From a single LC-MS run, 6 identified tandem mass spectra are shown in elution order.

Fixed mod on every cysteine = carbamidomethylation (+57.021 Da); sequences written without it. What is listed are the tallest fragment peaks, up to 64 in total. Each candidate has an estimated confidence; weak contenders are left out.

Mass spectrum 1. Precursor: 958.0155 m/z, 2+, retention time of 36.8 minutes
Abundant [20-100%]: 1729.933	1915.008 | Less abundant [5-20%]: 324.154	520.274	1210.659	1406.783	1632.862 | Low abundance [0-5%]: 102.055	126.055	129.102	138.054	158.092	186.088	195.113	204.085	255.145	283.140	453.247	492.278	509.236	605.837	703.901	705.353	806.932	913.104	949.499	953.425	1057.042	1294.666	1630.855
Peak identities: y2 at 255.145 | y4 at 453.247 | y12 at 1210.659 | y12++ at 605.837 | y14 at 1406.783 | y14++ at 703.901 | y16 at 1632.862 | y17 at 1729.933 | b2 at 186.088 | b3 at 283.140 | b5 at 509.236 | b7 at 705.353 | b13 at 1294.666 | a2 at 158.092 | parent-NH3++ at 949.499 | parent at 1915.008 | internal-PP at 195.113 | internal-PPE at 324.154 | internal-PPEPV at 520.274 | imm. E at 102.055
Sequence: NAPPEPVPPPRAAPAPTHV (highly likely, 90%)
PTMs: none | Formula: C87H135N25O24 | Calculated mass: 1914.0112 Da | Matched intensity: 91%

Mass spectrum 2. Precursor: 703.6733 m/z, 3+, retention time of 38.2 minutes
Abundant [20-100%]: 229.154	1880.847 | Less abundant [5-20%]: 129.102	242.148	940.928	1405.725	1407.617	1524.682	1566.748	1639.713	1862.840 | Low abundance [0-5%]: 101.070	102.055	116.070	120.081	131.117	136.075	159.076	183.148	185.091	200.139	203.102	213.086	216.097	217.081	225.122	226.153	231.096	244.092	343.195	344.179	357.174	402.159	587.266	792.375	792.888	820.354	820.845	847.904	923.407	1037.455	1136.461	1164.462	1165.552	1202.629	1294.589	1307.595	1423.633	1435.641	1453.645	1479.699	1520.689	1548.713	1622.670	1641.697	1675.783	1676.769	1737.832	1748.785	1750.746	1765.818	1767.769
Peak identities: y2 at 229.154 | y3 at 344.179 | b2 at 242.148 | b3 at 357.174 | b5 at 587.266 | b13 at 1479.699 | b15++ at 847.904 | b16 at 1765.818 | b17 at 1880.847 | b17++ at 940.928 | b2-NH3 at 225.122 | b14-H2O at 1548.713 | b15-H2O at 1676.769 | b16-NH3 at 1748.785 | b17-H2O at 1862.840 | a16 at 1737.832 | internal-SA at 159.076 | internal-DP-CO at 185.091 | internal-TE-CO at 203.102 | internal-DP at 213.086 | internal-SQ at 216.097 | internal-DT at 217.081 | internal-TE at 231.096 | internal-QD at 244.092 | internal-SQAD at 402.159 | imm. Q at 101.070 | imm. E at 102.055 | imm. F at 120.081
Sequence: LQDTEEKSRSFSASQADPL (highly likely, 90%)
PTMs: none | Formula: C88H141N25O35 | Calculated mass: 2108.0022 Da | Matched intensity: 72% | From protein: Pro-glucagon (GCG, P01275) | Residues: 23-41

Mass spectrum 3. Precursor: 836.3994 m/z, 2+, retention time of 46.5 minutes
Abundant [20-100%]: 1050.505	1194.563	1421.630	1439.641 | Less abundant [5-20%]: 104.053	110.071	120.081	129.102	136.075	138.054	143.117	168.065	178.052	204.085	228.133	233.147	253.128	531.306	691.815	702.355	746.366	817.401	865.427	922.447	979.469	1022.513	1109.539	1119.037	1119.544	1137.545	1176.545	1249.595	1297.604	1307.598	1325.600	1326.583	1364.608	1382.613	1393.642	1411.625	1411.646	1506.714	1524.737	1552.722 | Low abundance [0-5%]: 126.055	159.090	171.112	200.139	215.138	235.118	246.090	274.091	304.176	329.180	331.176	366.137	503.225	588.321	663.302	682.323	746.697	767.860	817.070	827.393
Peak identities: y2 at 233.147 | b2 at 304.176 | b5 at 531.306 | b6 at 588.321 | b9 at 865.427 | b10 at 922.447 | b11 at 979.469 | b12 at 1050.505 | b13 at 1137.545 | b14 at 1194.563 | b15 at 1325.600 | b15++ at 663.302 | b16 at 1382.613 | b16++ at 691.815 | b17 at 1439.641 | b18 at 1552.722 | y2-H2O at 215.138 | y4-H2O at 329.180 | y18-H2O at 1506.714 | b14-H2O at 1176.545 | b15-H2O at 1307.598 | b16-H2O at 1364.608 | b17-H2O at 1421.630 | b18-H2O++ at 767.860 | a12 at 1022.513 | a13 at 1109.539 | a15 at 1297.604 | a17 at 1411.646 | a18 at 1524.737 | parent-H2O++ at 827.393 | internal-GL-CO at 143.117 | internal-GL at 171.112 | internal-GGL at 228.133 | internal-GMG at 246.090 | imm. M at 104.053 | imm. F at 120.081 | imm. Y at 136.075
Sequence: FRGGLGGGYGGASGMGGIT (almost certain, 99%)
PTMs: none | Formula: C71H110N22O23S | Calculated mass: 1670.7835 Da | Matched intensity: 75% | From protein: Keratin, type II cytoskeletal 8 (KRT8, P05787) | Residues: 46-64

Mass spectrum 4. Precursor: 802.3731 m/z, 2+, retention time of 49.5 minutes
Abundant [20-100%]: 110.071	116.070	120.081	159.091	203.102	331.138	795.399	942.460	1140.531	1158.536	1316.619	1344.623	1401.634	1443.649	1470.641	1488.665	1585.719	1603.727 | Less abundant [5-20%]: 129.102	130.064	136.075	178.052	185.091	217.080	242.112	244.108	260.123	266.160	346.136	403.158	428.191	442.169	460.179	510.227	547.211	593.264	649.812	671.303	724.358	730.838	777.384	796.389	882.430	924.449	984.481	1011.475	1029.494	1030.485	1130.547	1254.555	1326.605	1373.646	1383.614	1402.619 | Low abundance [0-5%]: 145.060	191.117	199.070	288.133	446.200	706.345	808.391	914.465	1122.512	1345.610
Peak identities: y1 at 116.070 | y2 at 203.102 | y3 at 260.123 | y4 at 446.200 | b2 at 266.160 | b4 at 510.227 | b6 at 724.358 | b7 at 795.399 | b8 at 942.460 | b9 at 1029.494 | b10 at 1158.536 | b11 at 1344.623 | b12 at 1401.634 | b13 at 1488.665 | y2-H2O at 185.091 | y3-H2O at 242.112 | y4-H2O at 428.191 | b5-H2O at 593.264 | b6-H2O at 706.345 | b7-H2O at 777.384 | b8-H2O at 924.449 | b9-H2O at 1011.475 | b10-H2O at 1140.531 | b11-H2O at 1326.605 | b12-H2O at 1383.614 | a8 at 914.465 | a10 at 1130.547 | a11 at 1316.619 | a12 at 1373.646 | parent at 1603.727 | internal-GS at 145.060 | internal-DT-H2O at 199.070 | internal-DT at 217.080 | internal-WG at 244.108 | internal-WGS at 331.138 | internal-SEW at 403.158 | internal-SEWG at 460.179 | imm. H at 110.071 | imm. F at 120.081 | imm. W at 159.091
Sequence: HKEDTLAFSEWGSP (almost certain, 99%)
PTMs: none | Formula: C72H102N18O24 | Calculated mass: 1602.7314 Da | Matched intensity: 79% | From protein: Pancreatic polypeptide prohormone (PPY, P01298) | Residues: 69-82

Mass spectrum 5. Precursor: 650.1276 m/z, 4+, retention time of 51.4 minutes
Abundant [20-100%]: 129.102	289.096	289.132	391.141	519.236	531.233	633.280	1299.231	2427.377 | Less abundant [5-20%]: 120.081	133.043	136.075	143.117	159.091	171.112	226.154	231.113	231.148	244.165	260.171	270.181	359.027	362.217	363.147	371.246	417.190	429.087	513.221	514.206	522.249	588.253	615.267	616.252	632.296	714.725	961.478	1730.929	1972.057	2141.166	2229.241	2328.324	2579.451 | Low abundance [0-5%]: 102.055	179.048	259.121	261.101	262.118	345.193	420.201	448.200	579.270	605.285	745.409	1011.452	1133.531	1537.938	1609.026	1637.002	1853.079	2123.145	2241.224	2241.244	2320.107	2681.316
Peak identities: y2 at 244.165 | y7 at 745.409 | y9 at 961.478 | y16 at 1730.929 | y20 at 2229.241 | y21 at 2328.324 | y22 at 2427.377 | b2 at 171.112 | b3 at 270.181 | b14 at 1537.938 | b15 at 1637.002 | b17 at 1853.079 | b20+++ at 714.725 | b21 at 2241.244 | y1-H2O at 129.102 | y2-H2O at 226.154 | a2 at 143.117 | imm. E at 102.055
Sequence: AVVVKKIETRDGKLVSESSDVLPK (highly likely, 90%)
PTMs: none | Formula: C114H201N31O37 | Calculated mass: 2596.4800 Da | Matched intensity: 26% | From protein: Keratin, type II cytoskeletal 8 (KRT8, P05787) | Residues: 460-483

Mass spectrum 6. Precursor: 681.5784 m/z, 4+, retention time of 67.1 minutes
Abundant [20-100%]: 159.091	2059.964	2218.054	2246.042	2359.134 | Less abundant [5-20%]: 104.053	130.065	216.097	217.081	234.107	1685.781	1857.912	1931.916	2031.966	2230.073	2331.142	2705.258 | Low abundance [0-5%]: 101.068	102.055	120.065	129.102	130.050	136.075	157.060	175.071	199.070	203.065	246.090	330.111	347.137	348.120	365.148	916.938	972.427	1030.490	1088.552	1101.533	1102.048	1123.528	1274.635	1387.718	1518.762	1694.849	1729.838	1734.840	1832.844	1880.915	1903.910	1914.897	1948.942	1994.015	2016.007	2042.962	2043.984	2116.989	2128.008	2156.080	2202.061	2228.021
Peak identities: y1 at 120.065 | y2 at 234.107 | y3 at 365.148 | b2 at 203.065 | b8 at 972.427 | b14 at 1685.781 | b15 at 1832.844 | b16 at 1931.916 | b17 at 2059.964 | b17++ at 1030.490 | b18 at 2246.042 | b18++ at 1123.528 | b19 at 2359.134 | y1-H2O at 102.055 | y2-H2O at 216.097 | y2-NH3 at 217.081 | y3-H2O at 347.137 | y14-NH3 at 1734.840 | b3-H2O at 348.120 | b16-NH3 at 1914.897 | b17-NH3 at 2042.962 | a2 at 175.071 | a16 at 1903.910 | a17 at 2031.966 | a18 at 2218.054 | a19 at 2331.142 | internal-MN at 246.090 | imm. M at 104.053 | imm. Y at 136.075 | imm. W at 159.091
Sequence: SDYSKYLDSRRAQDFVQWLMNT (highly likely, 90%)
PTMs: none | Formula: C120H179N33O38S | Calculated mass: 2722.2809 Da | Matched intensity: 80%

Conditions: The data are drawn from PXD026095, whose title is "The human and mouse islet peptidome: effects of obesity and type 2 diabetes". Species listed for the study: Homo sapiens and Mus musculus. The peptides were not produced by a protease digestion step. Data acquired on Q Exactive.